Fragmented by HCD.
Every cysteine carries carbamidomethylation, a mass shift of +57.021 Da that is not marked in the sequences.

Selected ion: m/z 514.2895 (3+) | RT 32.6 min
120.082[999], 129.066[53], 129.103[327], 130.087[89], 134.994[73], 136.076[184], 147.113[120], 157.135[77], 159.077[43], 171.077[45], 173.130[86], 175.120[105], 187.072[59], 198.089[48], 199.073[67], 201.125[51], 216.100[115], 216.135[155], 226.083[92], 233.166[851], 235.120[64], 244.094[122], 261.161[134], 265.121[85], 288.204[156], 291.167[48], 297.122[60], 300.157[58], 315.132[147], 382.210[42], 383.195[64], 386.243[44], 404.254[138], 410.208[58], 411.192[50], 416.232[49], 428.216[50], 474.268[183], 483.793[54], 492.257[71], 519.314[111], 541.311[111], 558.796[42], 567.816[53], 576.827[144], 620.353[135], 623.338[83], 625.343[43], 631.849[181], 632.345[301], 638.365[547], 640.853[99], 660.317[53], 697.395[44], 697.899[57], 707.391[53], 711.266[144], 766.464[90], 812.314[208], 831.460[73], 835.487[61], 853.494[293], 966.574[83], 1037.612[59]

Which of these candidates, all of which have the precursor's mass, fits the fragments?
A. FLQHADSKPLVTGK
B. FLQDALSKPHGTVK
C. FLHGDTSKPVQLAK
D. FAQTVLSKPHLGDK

Best fit: B
Ion matches (b and y): 6 for A, 14 for B, 5 for C and 2 for D.

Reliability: confident, 99%
Peak assignments: 147.11: y1, 404.25: y4, 541.31: y5, 638.37: y6, 766.46: y7, 853.49: y8, 966.57: y9, 483.79: y9++, 1037.61: y10, 519.31: y10++, 576.83: y11++, 640.85: y12++, 697.40: y13++, 261.16: b2, 129.10: y1-H2O, 130.09: y1-NH3, 386.24: y4-H2O, 620.35: y6-H2O, 835.49: y8-H2O, 567.82: y11-H2O++, 631.85: y12-H2O++, 632.35: y12-NH3++, 492.26: b9-NH3++, 233.17: a2, 159.08: internal GT, 173.13: internal LS-CO, 187.07: internal DA, 201.13: internal LS, 216.10: internal QD-CO, 216.14: internal SK, 235.12: internal PH, 244.09: internal QD, 300.16: internal DAL, 315.13: internal QDA, 428.22: internal LQDA, 120.08: Imm-F, 697.90: y13++ isotope